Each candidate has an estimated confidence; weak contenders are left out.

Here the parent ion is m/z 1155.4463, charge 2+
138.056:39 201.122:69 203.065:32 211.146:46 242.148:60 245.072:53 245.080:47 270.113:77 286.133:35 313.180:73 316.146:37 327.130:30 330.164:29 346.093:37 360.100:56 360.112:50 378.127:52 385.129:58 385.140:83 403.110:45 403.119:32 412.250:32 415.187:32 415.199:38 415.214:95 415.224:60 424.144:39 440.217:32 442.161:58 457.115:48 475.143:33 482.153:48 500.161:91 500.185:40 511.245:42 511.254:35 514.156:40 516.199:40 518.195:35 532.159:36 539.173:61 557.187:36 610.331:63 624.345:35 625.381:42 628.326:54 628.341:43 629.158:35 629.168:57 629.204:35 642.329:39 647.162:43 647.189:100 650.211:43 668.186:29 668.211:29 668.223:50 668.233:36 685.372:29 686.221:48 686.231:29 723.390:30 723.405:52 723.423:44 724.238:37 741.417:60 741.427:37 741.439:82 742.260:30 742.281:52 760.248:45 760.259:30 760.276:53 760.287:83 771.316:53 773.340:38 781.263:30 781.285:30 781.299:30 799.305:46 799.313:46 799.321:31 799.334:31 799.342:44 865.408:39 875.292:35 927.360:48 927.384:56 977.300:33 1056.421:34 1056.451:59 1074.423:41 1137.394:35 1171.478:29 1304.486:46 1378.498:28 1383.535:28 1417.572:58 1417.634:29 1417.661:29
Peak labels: [(539.173, "b6-H2O"), (442.161, "b5"), (1417.572, "b13"), (771.316, "a8"), (927.360, "b9"), (1304.486, "b12"), (799.313, "b8"), (1074.423, "b10"), (424.144, "b5-H2O"), (557.187, "b6"), (875.292, "y8-H2O"), (1056.421, "b10-H2O"), (781.299, "b8-H2O"), (327.130, "b4"), (686.231, "b7"), (1171.478, "b11-H2O"), (668.211, "b7-H2O"), (1383.535, "y12")]
Candidates, best first:
1) GPGDDDEIQFDDIGDDDEDID, probability 90%
Modified residues: none; Calculated mass: 2308.8615 Da; Explained intensity: 16%; Cleavages seen: 9 of 20; Neutral mass: 2308.878 Da; Order not shown by the fragments: G1-D4, G14-D21

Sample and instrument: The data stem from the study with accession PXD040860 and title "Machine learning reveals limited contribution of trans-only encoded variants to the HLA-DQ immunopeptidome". The origin of the sample is Homo sapiens. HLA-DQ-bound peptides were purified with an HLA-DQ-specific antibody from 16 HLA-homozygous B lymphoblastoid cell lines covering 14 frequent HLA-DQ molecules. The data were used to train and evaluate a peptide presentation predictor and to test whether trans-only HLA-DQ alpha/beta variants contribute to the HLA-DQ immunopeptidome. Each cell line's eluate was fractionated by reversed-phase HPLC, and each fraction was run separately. Conditions of this sample: run type: fraction series; strain: IHW09063; material: HLA-homozygous B lymphoblastoid cells; medium: RPMI with 15% fetal bovine serum and sodium pyruvate; extract: HLA-DQ-bound peptides (SPVL3 antibody affinity eluate); fraction: RP-HPLC fraction 22. The samples were not digested with a protease. The mass spectrometer was TripleTOF 5600.